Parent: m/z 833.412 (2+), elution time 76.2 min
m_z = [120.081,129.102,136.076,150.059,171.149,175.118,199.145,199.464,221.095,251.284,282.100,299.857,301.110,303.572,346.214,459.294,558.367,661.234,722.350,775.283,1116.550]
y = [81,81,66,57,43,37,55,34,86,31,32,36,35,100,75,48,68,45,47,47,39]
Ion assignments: 120.081 [F immonium] | 150.059 [y1] | 171.149 [a2] | 199.145 [b2] | 221.095 [y2] | 346.214 [b3] | 459.294 [b4] | 558.367 [b5]
Call: VVFLVNSGSEANDLAM
Match confidence: 90%
Modified residues: none; Monoisotopic mass: 1664.8080 Da; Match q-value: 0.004; Species: Bos taurus; Measured neutral mass: 1664.809 Da; Order taken from the database: N6-L14

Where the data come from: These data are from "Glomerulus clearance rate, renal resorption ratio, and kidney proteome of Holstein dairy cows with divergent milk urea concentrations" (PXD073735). The sample was sourced from Bos taurus. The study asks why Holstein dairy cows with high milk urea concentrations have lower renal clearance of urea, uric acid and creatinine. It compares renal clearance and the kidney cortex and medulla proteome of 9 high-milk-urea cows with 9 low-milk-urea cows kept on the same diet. Recorded for this sample: strain: German Holstein; material: kidney cortex and medulla; medium: total mixed ration, 15% crude protein. The digest was prepared with trypsin. Spectra were acquired on Q Exactive HF.